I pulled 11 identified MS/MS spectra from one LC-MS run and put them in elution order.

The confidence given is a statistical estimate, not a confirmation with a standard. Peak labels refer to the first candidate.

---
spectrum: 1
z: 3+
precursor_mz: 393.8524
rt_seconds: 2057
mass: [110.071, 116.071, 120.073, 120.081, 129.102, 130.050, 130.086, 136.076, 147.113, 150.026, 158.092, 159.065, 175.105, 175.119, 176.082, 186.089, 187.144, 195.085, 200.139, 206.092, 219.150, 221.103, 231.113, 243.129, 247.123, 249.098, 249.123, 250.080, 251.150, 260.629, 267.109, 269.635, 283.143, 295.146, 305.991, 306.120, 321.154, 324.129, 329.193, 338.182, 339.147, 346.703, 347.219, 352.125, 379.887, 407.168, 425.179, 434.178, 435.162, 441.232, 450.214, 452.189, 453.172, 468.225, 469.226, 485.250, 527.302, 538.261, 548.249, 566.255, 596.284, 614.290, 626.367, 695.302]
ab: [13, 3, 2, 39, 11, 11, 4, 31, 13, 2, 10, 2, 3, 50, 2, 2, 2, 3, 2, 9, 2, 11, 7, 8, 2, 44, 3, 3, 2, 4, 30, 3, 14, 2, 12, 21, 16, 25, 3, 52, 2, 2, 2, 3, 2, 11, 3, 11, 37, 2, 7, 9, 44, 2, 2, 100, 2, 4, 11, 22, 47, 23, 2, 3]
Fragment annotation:
  110.071 H immonium
  120.081 F immonium
  136.076 Y immonium
  158.092 y1-NH3
  175.119 y1
  243.129 y3²⁺
  249.098 b2-H2O
  267.109 b2
  306.120 b3-H2O
  321.154 y2-NH3
  324.129 b3
  338.182 y2
  339.147 b6-H2O²⁺
  425.179 a4
  435.162 b4-H2O
  453.172 b4
  468.225 y3-NH3
  485.250 y3
  538.261 a5
  548.249 b5-H2O
  566.255 b5
  596.284 y4-H2O
  614.290 y4
  695.302 b6
Best candidate: EHGQ[+0.9840]IEFYR (confidence 0.99)
Precursor error: -0.2 ppm; Matched intensity: 77%; Stretches of unproven order: E1-H2

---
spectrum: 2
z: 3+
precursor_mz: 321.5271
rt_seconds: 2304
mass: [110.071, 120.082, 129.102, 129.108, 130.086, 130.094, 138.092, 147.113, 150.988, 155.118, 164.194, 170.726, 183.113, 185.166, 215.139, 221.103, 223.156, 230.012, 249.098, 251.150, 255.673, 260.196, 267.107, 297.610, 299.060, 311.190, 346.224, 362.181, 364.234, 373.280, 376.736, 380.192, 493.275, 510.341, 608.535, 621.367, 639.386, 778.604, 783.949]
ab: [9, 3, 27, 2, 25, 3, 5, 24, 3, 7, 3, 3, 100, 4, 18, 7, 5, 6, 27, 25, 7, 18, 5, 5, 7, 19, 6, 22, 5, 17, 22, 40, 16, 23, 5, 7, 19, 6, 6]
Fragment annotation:
  110.071 H immonium
  129.102 y1-H2O
  130.086 y1-NH3
  147.113 y1
  183.113 a2
  223.156 int. HL-CO
  249.098 int. EH-H2O
  251.150 int. HL
  255.673 y4²⁺
  260.196 y2
  267.107 int. EH
  311.190 y5-H2O²⁺
  362.181 int. LEH-H2O
  364.234 int. HLL
  373.280 y3
  376.736 y6²⁺
  380.192 int. LEH
  493.275 int. LEHL
  510.341 y4
  621.367 y5-H2O
  639.386 y5
Best candidate: [-17.0265]-QVLEHLLK (confidence 0.99)
Precursor error: -0.2 ppm; Matched intensity: 82%; Stretches of unproven order: Q1-V2

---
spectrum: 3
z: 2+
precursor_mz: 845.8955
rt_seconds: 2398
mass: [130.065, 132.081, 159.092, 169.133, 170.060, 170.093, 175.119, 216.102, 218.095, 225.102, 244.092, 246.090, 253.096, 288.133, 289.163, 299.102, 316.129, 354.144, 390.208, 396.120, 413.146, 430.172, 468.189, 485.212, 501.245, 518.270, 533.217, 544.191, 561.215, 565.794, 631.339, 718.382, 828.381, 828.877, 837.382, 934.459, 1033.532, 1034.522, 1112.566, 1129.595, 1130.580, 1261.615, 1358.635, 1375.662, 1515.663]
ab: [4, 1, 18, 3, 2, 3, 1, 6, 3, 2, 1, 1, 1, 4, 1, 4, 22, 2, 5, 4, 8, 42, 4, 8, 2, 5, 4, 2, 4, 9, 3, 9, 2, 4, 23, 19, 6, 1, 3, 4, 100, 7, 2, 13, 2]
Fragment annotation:
  159.092 W immonium
  175.119 y1
  218.095 int. NM-CO
  244.092 int. EN
  246.090 int. NM
  288.133 a2
  289.163 y2
  316.129 b2
  390.208 y3
  413.146 b3-NH3
  430.172 b3
  501.245 y4-NH3
  518.270 y4
  533.217 a4
  544.191 b4-NH3
  561.215 b4
  565.794 y10²⁺
  718.382 y6
  837.382 parent-NH3²⁺
  934.459 y8
  1033.532 y9
  1112.566 y10-H2O
  1130.580 y10
  1261.615 y11
  1358.635 y12-NH3
  1375.662 y12
Best candidate: WENMPVSQ[+0.9840]SLQTNR (confidence 0.99)
Precursor error: -1.0 ppm; Matched intensity: 84%; Stretches of unproven order: W1-E2, S7-Q8, S9-L10

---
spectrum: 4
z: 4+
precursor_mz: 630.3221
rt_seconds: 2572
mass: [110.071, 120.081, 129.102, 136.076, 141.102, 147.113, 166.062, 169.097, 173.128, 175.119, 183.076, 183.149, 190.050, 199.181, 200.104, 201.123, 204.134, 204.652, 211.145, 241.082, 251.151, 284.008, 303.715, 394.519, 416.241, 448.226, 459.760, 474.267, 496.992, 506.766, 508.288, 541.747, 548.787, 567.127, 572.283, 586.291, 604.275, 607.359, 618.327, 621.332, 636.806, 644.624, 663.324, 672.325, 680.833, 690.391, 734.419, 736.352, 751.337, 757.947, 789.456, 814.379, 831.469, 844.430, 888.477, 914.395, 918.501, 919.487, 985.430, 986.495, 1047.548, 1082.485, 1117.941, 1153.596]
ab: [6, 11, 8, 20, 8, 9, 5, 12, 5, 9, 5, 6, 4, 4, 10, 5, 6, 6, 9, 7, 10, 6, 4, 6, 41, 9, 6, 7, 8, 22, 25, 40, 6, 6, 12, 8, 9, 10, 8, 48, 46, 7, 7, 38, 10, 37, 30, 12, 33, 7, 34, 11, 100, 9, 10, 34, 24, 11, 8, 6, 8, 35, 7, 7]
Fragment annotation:
  110.071 H immonium
  120.081 F immonium
  129.102 y1-H2O
  147.113 y1
  173.128 int. TV-CO
  183.149 int. PL-CO
  200.104 int. AQ
  201.123 int. TV
  211.145 int. PL
  251.151 b2
  416.241 y7²⁺
  448.226 b8-H2O²⁺
  459.760 y8²⁺
  474.267 y4
  506.766 b9²⁺
  572.283 b10²⁺
  621.332 y5
  636.806 b11²⁺
  663.324 b12-H2O²⁺
  672.325 b12²⁺
  734.419 y6
  736.352 b13²⁺
  831.469 y7
  918.501 y8
  1047.548 y9
Best candidate: LHKQSSMTVMEAQESPLFNNVK (confidence 0.90)
Precursor error: +9.4 ppm; Matched intensity: 50%; Stretches of unproven order: L1-H2, K3-V9, N19-V21

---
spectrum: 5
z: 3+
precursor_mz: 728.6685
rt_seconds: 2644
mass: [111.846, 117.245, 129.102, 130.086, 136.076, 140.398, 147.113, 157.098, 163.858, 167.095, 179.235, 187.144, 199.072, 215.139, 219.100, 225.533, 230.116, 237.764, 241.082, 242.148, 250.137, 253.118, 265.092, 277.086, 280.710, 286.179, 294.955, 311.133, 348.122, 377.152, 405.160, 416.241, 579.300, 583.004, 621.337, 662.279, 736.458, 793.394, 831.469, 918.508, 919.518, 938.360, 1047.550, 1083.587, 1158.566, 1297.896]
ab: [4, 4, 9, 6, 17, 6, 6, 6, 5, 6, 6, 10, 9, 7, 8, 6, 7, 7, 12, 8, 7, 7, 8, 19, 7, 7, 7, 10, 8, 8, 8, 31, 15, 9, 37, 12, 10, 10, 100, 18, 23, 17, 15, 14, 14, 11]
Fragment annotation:
  129.102 y1-H2O
  130.086 y1-NH3
  147.113 y1
  416.241 y7²⁺
  579.300 y10-H2O²⁺
  621.337 y5
  831.469 y7
  918.508 y8
  938.360 b8
  1047.550 y9
Best candidate: [+43.0058]-Q[+0.9840]SSMTVMEAQESPLFNNVK (confidence 0.85); [+43.0058]-QSSMTVMEAQ[+0.9840]ESPLFNNVK (confidence 0.05)
Precursor error: -1.7 ppm; Matched intensity: 44%; Stretches of unproven order: Q1-E8, A9-Q10, P13-L14, F15-V18

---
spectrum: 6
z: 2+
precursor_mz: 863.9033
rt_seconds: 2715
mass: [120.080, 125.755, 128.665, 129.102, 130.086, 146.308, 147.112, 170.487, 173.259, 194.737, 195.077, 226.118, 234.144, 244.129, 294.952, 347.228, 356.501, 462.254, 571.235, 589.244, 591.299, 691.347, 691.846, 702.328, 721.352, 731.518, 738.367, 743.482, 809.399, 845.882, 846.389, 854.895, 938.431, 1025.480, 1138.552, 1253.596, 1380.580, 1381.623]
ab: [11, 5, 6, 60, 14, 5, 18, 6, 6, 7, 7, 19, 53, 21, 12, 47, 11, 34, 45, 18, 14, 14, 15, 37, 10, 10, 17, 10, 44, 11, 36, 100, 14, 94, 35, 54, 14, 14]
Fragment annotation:
  120.080 F immonium
  129.102 y1-H2O
  130.086 y1-NH3
  147.112 y1
  234.144 y2
  244.129 int. DK
  347.228 y3
  462.254 y4
  571.235 b5-H2O
  589.244 b5
  591.299 y5
  691.347 y12²⁺
  691.846 y12²⁺ isotope
  702.328 b6
  721.352 y6-NH3
  738.367 y6
  809.399 y7
  854.895 parent-H2O²⁺
  938.431 y8
  1025.480 y9
  1138.552 y10
  1253.596 y11
  1380.580 b12
Best candidate: ETDKN[+0.9840]ISEAFEDLSK (confidence 0.99)
Precursor error: -1.4 ppm; Matched intensity: 83%; Stretches of unproven order: E1-D3

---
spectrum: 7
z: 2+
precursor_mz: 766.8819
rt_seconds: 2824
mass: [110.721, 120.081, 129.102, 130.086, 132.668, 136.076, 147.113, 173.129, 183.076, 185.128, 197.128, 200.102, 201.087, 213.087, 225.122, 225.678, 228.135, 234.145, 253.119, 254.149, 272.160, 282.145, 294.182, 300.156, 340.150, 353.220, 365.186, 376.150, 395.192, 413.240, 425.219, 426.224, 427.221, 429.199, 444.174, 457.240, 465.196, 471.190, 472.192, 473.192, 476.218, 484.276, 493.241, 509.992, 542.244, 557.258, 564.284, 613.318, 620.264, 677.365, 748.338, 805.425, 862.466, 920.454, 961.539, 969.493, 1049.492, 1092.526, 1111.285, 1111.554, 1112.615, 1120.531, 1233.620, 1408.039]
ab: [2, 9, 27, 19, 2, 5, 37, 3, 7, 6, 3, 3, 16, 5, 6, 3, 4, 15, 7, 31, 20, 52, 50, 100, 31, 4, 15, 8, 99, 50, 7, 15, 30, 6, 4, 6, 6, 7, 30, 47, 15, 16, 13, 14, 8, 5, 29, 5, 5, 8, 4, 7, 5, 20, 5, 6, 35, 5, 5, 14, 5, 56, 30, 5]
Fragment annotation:
  129.102 y1-H2O
  130.086 y1-NH3
  147.113 y1
  183.076 b2-H2O
  185.128 int. LA
  200.102 int. AQ
  201.087 b2
  234.145 y2
  272.160 a3
  282.145 b3-H2O
  300.156 b3
  365.186 y3
  413.240 b4
  429.199 int. LAED
  444.174 int. AEDQ
  476.218 y4-NH3
  484.276 b5
  493.241 y4
  564.284 y5
  613.318 b6
  677.365 y6
  805.425 y7
  920.454 y8
  969.493 b9
  1049.492 y9
  1120.531 y10
  1233.620 y11
Best candidate: [+42.0106]-GTVLAEDQLAQMSK (confidence 0.99)
Precursor error: -3.9 ppm; Matched intensity: 55%; Stretches of unproven order: G1-T2

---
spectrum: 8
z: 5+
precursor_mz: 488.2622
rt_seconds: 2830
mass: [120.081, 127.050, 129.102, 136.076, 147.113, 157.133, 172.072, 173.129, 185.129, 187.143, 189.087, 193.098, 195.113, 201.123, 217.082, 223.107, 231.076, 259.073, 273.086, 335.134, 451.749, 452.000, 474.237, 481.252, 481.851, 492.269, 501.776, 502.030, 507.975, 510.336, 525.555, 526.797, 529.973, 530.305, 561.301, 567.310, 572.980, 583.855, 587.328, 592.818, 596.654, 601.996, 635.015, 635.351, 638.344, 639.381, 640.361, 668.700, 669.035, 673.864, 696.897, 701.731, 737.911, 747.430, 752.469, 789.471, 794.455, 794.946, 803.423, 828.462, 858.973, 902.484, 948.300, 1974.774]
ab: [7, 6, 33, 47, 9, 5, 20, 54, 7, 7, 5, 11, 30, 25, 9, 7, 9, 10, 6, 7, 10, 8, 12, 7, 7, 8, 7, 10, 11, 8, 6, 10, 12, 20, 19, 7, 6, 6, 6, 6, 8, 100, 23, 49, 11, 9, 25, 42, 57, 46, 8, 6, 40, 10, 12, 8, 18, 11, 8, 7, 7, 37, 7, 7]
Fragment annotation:
  136.076 Y immonium
  172.072 b2
  173.129 int. VT-CO
  189.087 int. SE-CO
  201.123 int. VT
  217.082 int. SE
  335.134 b3
  474.237 y7²⁺
  492.269 y12³⁺
  529.973 y13³⁺
  530.305 y13³⁺ isotope
  572.980 y14³⁺
  601.996 y15³⁺
  635.015 y16³⁺
  635.351 y16³⁺ isotope
  638.344 y10²⁺
  668.700 y17³⁺
  669.035 y17³⁺ isotope
  673.864 y11²⁺
  701.731 y18³⁺
  737.911 y12²⁺
  794.455 y13²⁺
  858.973 y14²⁺
  902.484 y15²⁺
Best candidate: NGYVTVSEIKASLKWETERAR (confidence 0.99)
Precursor error: -0.6 ppm; Matched intensity: 63%; Stretches of unproven order: N1-G2, S12-K14, W15-R21

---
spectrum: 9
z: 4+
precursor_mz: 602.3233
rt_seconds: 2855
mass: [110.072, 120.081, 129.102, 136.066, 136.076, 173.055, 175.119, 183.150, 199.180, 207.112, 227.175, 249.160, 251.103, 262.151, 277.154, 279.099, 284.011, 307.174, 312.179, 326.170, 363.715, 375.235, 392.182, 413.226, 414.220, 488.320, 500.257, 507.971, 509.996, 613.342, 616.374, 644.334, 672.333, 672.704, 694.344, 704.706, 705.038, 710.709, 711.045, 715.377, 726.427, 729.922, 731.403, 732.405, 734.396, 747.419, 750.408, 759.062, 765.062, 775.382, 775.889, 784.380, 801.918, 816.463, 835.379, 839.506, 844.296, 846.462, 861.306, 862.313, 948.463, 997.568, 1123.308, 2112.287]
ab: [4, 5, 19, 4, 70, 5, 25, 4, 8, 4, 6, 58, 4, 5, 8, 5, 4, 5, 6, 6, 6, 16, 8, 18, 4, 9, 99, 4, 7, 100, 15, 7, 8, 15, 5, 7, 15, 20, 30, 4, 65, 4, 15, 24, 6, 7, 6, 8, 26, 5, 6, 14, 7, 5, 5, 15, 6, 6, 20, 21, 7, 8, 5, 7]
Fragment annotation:
  110.072 H immonium
  120.081 F immonium
  136.076 Y immonium
  173.055 int. DG
  175.119 y1
  199.180 int. LL-CO
  227.175 int. LL
  249.160 a2
  251.103 int. YD-CO
  277.154 b2
  279.099 int. YD
  307.174 y5²⁺
  312.179 y2
  363.715 y6²⁺
  392.182 b3
  413.226 y3
  500.257 y4
  613.342 y5
  710.709 y19³⁺
  711.045 y19³⁺ isotope
  726.427 y6
  765.062 y20³⁺
  775.382 b14-H2O²⁺
  775.889 b14-H2O²⁺ isotope
  784.380 b14²⁺
  835.379 b7
  839.506 y7
  948.463 b8
  997.568 y9
Best candidate: IYDGEEKIKFDAGTLLLSTHR (confidence 0.99)
Precursor error: +2.1 ppm; Matched intensity: 67%; Stretches of unproven order: G4-K7, K9-A12, G13-T14
Likely also present: KDDEEEDPLDQLISR, 3+, precursor 601.29. Ions: y2 262.151, y3 375.235, y4 488.320, y5 616.374, y6 731.403, b7 861.306

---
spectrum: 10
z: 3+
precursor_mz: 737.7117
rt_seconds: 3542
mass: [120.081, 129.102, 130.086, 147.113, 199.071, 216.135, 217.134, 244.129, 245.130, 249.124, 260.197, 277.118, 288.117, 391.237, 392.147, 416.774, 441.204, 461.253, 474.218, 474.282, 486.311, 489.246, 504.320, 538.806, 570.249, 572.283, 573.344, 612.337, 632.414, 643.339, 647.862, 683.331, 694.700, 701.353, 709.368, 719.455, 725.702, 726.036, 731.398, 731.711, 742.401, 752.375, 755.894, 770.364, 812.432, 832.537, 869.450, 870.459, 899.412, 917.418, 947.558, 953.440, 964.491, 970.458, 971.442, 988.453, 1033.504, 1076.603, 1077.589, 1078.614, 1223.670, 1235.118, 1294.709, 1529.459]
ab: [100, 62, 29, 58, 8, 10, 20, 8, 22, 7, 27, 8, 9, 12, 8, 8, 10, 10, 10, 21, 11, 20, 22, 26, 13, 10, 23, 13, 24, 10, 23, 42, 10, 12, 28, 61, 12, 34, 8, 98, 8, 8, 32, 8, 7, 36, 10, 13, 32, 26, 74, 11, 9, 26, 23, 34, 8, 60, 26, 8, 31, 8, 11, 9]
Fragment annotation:
  120.081 F immonium
  129.102 y1-H2O
  130.086 y1-NH3
  147.113 y1
  216.135 int. SK
  244.129 int. DK
  245.130 int. LM
  249.124 int. FE-CO
  260.197 y2
  277.118 int. FE
  288.117 int. SEA
  391.237 y3
  392.147 int. FED
  416.774 y7²⁺
  474.218 b4
  474.282 y8²⁺
  486.311 y4-H2O
  504.320 y4
  538.806 y9²⁺
  570.249 b5-H2O
  612.337 y10²⁺
  632.414 y5
  647.862 y11²⁺
  683.331 b6-H2O
  694.700 y18³⁺
  701.353 b6
  719.455 y6
  731.711 parent-H2O³⁺
  755.894 y13²⁺
  770.364 b7-H2O
  812.432 y14²⁺
  832.537 y7
  869.450 y15²⁺
  899.412 b8-H2O
  917.418 b8
  947.558 y8
  970.458 b9-H2O
  971.442 b9-NH3
  988.453 b9
  1076.603 y9
  1223.670 y10
  1294.709 y11
Best candidate: ETDKNISEAFEDLSKLMIK (confidence 0.99)
Precursor error: -0.4 ppm; Matched intensity: 80%; Stretches of unproven order: T2-K4, S7-E8

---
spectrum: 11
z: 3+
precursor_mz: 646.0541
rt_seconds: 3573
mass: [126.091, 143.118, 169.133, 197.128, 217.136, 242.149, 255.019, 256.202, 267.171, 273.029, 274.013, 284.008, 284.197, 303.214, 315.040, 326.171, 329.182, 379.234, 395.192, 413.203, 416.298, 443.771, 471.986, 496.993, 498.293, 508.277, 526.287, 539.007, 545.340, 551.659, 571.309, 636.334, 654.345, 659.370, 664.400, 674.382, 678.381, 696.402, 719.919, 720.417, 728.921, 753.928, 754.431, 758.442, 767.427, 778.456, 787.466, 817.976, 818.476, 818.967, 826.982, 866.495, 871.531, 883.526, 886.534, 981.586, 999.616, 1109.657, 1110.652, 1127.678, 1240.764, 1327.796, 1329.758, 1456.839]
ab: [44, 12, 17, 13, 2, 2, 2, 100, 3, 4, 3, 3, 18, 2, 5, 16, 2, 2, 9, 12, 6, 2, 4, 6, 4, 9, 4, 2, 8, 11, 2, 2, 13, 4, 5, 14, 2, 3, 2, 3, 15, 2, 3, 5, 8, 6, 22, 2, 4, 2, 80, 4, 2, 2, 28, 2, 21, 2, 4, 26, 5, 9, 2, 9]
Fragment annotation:
  143.118 a1
  169.133 int. PV-CO
  197.128 int. PV
  242.149 int. IQ
  256.202 a2
  267.171 b2-NH3
  284.197 b2
  303.214 y2
  326.171 int. PVE
  329.182 y5-NH3²⁺
  413.203 int. PVES
  416.298 y3
  443.771 y7²⁺
  526.287 int. PVESI
  545.340 y4
  551.659 y14³⁺
  654.345 int. PVESIQ
  664.400 y11²⁺
  674.382 y5
  678.381 b6-H2O
  719.919 y12-H2O²⁺
  720.417 y12-H2O²⁺ isotope
  728.921 y12²⁺
  778.456 y13²⁺
  787.466 y6
  817.976 y14-H2O²⁺
  818.476 y14-NH3²⁺
  826.982 y14²⁺
  883.526 y15²⁺
  886.534 y7
  999.616 y8
  1109.657 y9-H2O
  1110.652 y9-NH3
  1127.678 y9
  1240.764 y10
  1327.796 y11
  1456.839 y12
Best candidate: [+42.0106]-KLPVESIQIVLEELRK (confidence 0.99)
Precursor error: +0.0 ppm; Matched intensity: 78%; Stretches of unproven order: R15-K16

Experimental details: The specimen is from Homo sapiens. The digest was prepared with trypsin. Peptide fragmentation: HCD.